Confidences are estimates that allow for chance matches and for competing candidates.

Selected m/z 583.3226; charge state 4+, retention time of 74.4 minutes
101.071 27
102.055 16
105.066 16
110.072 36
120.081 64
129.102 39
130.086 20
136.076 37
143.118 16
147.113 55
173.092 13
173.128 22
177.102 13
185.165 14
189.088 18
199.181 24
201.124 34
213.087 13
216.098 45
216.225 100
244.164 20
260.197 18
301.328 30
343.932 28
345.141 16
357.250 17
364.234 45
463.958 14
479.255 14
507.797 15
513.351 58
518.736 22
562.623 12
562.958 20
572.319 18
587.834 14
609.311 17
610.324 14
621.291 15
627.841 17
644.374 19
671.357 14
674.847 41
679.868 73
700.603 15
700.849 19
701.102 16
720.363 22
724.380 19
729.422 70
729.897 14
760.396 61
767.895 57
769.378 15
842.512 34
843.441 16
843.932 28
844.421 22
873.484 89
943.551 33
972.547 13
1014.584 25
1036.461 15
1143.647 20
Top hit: LLHPSPDLVSQEATLSEPRLK
Estimated probability: 99%
Formula: C103H172N28O33; Calculated mass: 2329.2642 Da; Matched intensity: 55%; Backbone bonds with an ion: 13 of 20; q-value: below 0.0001; Order not shown by the fragments: L1-H3, P4-P6, S10-Q11, S16-E17, P18-R19
Peaks accounted for:
101.071 27 Imm-Q
102.055 16 Imm-E
105.066 16 unknown
110.072 36 Imm-H
120.081 64 unknown
129.102 39 y1-H2O
130.086 20 y1-NH3
136.076 37 unknown
143.118 16 unknown
147.113 55 y1
173.092 13 internal-AT
173.128 22 internal-LS-CO
177.102 13 unknown
185.165 14 unknown
189.088 18 unknown
199.181 24 a2
201.124 34 internal-LS
213.087 13 internal-PD
216.098 45 internal-SQ
216.225 100 unknown
244.164 20 unknown
260.197 18 y2
301.328 30 unknown
343.932 28 unknown
345.141 16 internal-SQE
357.250 17 unknown
364.234 45 b3
463.958 14 unknown
479.255 14 unknown
507.797 15 y9++
513.351 58 y4
518.736 22 unknown
562.623 12 unknown
562.958 20 unknown
572.319 18 y10++
587.834 14 unknown
609.311 17 unknown
610.324 14 unknown
621.291 15 unknown
627.841 17 y11-NH3++
644.374 19 unknown
671.357 14 y12-NH3++
674.847 41 unknown
679.868 73 y12++
700.603 15 unknown
700.849 19 unknown
701.102 16 unknown
720.363 22 unknown
724.380 19 unknown
729.422 70 y6
729.897 14 unknown
760.396 61 b7
767.895 57 unknown
769.378 15 unknown
842.512 34 y7
843.441 16 y15++
843.932 28 unknown
844.421 22 unknown
873.484 89 b8
943.551 33 y8
972.547 13 b9
1014.584 25 y9
1036.461 15 unknown
1143.647 20 y10

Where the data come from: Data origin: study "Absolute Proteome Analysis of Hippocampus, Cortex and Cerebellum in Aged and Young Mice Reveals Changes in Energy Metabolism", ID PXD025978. Sample species: Mus musculus. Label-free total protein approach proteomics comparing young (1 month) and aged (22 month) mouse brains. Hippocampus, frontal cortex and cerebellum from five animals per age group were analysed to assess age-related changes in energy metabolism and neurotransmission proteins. Conditions of this sample: strain: C57BL/10J; extract: SDS lysate, MED FASP LysC and trypsin digest. The peptides come from proteins digested with trypsin. Instrument: Q Exactive HF, HCD.